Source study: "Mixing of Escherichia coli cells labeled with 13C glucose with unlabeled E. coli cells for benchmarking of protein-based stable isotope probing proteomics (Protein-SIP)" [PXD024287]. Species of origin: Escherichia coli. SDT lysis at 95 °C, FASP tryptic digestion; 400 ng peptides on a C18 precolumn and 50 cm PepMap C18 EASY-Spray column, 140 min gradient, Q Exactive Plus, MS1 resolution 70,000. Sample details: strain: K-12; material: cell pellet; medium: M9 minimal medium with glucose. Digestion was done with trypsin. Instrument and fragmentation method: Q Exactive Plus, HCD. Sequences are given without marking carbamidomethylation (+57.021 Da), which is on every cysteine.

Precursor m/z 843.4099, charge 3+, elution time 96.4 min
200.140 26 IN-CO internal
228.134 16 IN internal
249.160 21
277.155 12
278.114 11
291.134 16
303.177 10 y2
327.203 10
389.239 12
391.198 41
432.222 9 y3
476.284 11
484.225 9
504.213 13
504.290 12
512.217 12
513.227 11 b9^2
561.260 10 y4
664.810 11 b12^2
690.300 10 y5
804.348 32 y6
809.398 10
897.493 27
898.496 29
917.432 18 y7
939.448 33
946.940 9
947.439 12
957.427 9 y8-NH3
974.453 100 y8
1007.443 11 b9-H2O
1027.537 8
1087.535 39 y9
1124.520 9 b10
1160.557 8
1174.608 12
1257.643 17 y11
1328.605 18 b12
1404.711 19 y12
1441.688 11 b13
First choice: IHNGDMQQTVFGILGINEEEQR, 0.99
Modifications: none; Explained intensity: 54%; From protein: Aspartate--tRNA ligase (aspS, Q8XCI7); Residues: 490-511; Organism: Escherichia coli; Measured neutral mass: 2527.208 Da; Residues the ladder does not order: I1-T9, Q21-R22